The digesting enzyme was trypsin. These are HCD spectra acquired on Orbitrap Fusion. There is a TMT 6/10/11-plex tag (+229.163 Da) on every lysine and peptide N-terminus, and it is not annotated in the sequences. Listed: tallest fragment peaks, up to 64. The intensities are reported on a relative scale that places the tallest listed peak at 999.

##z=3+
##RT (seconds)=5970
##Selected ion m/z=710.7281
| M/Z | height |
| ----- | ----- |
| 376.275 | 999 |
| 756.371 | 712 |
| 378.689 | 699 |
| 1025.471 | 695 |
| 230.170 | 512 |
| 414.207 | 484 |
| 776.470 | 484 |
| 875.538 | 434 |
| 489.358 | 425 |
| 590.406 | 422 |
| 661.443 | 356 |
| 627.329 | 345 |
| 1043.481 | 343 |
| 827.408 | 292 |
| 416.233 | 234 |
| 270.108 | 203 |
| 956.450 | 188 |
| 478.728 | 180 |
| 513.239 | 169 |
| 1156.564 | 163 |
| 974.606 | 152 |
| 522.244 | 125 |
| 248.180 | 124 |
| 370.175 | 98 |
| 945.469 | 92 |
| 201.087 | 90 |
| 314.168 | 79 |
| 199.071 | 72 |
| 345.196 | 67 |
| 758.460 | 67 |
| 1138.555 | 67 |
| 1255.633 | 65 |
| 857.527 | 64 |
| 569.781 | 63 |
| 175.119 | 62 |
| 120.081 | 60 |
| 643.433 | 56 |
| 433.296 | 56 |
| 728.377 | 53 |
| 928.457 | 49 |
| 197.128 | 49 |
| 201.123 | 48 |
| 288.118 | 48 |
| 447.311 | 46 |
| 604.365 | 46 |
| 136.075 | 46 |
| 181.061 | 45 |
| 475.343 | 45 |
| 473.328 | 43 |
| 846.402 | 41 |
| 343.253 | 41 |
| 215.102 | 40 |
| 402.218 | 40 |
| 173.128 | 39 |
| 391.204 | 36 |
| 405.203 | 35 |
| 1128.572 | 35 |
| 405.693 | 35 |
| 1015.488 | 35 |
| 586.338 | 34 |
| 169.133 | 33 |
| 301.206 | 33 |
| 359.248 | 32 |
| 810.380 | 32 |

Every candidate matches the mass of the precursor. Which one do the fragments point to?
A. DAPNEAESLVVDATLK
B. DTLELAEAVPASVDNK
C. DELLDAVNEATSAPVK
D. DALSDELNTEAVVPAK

A, DAPNEAESLVVDATLK. Matched b and y ions stand at 16 for A, 2 for B, 4 for C and 5 for D.

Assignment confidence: 99%
Peak labels: y1 (376.275), y2 (489.358), y3 (590.406), y4 (661.443), y5 (776.470), y6 (875.538), y7 (974.606), b1 (345.196), b2 (416.233), b4 (627.329), b5 (756.371), b6 (827.408), b7 (956.450), b8 (1043.481), b9 (1156.564), b10 (1255.633), y1-NH3 (359.248), y4-H2O (643.433), y5-H2O (758.460), y6-H2O (857.527), b6-NH3 (810.380), b8-H2O (1025.471), b9-H2O (1138.555), a5 (728.377), a7 (928.457), a8 (1015.488), a9 (1128.572), internal SL-CO (173.128), internal EA (201.087), internal SL (201.123), internal VD (215.102), internal AES-H2O (270.108), internal AES (288.118), internal VVD (314.168), cleaved tag (230.170)